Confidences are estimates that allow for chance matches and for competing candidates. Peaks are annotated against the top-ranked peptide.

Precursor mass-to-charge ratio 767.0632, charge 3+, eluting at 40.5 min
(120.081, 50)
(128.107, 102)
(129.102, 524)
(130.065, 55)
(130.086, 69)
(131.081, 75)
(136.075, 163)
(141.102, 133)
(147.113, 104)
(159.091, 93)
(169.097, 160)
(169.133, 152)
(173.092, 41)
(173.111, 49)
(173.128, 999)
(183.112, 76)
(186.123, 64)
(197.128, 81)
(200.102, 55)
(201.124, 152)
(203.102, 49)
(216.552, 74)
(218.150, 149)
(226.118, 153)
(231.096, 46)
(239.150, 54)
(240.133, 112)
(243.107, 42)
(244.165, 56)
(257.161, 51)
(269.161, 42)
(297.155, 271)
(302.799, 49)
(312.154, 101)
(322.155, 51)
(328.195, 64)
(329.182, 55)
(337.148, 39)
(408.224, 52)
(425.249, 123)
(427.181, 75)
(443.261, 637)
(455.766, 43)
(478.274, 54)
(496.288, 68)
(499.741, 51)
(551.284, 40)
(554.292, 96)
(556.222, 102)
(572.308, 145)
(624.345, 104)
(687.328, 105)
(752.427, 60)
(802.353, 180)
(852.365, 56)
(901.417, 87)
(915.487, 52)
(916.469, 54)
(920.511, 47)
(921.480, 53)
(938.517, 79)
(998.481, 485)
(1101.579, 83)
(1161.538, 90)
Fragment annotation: {"147.11": "y(1) +K", "218.15": "y(2) +A", "443.26": "y(4) +PQ", "572.31": "y(5) +E", "687.33": "y(6) +D", "802.35": "y(7) +D", "901.42": "y(8) +V", "998.48": "y(9) +P", "499.74": "y(9)²⁺", "1161.54": "y(10) +Y", "201.12": "b(2) +TV", "129.10": "y(1)-H2O", "130.09": "y(1)-NH3", "328.20": "y(3)-H2O", "329.18": "y(3)-NH3", "425.25": "y(4)-H2O", "554.29": "y(5)-H2O", "183.11": "b(2)-H2O", "173.13": "a(2)", "141.10": "int. PA-CO", "169.10": "int. PA", "169.13": "int. VP-CO", "197.13": "int. VP", "200.10": "int. AQ", "226.12": "int. PQ", "257.16": "int. QK", "297.16": "int. PAQ", "312.15": "int. PVD", "427.18": "int. PVDD", "496.29": "int. PAQKA", "556.22": "int. PVDDE", "624.35": "int. PAQKAQ", "136.08": "imm Y", "159.09": "imm W"}
Best match: TVPAQKAQKWYPVDDEPQAK (very high)
PTMs: none
Chemical formula: C104H159N27O32
Theoretical neutral mass: 2298.1644 Da
Precursor mass error: +1.4 ppm
Backbone bonds with an ion: 10 of 19
Neutral mass: 2298.168 Da
Residues whose order the peaks leave open: T1-V2, P3-W10, P17-Q18

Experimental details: Conditions of this sample: material: conidial surface peptides (trypsin shaving); medium: potato dextrose agar. Proteins were cut into peptides with trypsin. Instrument | Q Exactive HF.